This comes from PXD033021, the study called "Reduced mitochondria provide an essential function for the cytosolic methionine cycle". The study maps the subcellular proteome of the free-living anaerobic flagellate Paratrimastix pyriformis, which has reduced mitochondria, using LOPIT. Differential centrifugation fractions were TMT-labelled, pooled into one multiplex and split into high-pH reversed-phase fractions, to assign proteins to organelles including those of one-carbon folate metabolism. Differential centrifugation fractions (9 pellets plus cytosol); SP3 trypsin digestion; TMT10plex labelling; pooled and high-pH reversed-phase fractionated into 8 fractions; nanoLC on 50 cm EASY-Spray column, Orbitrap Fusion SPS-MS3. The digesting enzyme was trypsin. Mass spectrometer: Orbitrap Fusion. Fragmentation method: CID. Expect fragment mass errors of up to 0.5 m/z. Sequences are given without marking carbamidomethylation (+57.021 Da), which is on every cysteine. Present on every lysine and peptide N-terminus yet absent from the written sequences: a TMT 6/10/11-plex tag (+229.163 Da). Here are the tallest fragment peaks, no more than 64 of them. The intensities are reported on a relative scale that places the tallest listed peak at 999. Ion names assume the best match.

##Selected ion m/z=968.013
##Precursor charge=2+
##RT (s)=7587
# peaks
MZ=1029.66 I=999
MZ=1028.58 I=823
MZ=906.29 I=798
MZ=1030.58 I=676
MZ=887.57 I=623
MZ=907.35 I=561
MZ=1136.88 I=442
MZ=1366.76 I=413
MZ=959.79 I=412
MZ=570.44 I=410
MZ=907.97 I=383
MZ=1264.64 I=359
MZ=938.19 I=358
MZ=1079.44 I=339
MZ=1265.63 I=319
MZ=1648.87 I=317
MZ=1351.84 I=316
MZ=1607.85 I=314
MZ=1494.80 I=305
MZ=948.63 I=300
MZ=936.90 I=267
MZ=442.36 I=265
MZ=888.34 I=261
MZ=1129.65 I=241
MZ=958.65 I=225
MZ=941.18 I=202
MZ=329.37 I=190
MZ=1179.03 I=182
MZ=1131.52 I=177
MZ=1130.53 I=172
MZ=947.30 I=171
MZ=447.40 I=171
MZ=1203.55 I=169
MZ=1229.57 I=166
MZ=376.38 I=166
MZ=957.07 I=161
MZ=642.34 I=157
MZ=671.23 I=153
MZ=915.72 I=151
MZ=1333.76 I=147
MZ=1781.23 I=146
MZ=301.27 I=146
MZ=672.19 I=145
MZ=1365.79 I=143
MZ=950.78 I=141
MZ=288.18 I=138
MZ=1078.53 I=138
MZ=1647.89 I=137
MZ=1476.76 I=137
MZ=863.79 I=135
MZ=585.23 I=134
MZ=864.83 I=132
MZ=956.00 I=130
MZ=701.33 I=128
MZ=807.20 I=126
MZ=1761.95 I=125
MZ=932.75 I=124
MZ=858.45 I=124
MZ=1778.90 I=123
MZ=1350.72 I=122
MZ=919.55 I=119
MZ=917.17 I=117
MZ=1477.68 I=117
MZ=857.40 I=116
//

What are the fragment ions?
288.18,y2
301.27,a1
329.37,b1
442.36,b2
570.44,b3
585.23,y5
857.40,b5
1029.66,b7
1030.58,b7 13C
1078.53,y10
1203.55,b9
1264.64,y11
1265.63,y11 13C
1333.76,b10-17
1350.72,b10
1365.79,y12
1476.76,y13-17
1477.68,y13-17 13C
1647.89,b13

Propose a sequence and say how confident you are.
VLQTWGDSSFPAELR, probability 0.99

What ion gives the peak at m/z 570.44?
That peak, m/z 570.44, is b3: the first 3 residues (VLQ), charge 1+.

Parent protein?
C9orf72-like protein family (PAPYR_4402, A0ABQ8UKA9), residues 106 to 120.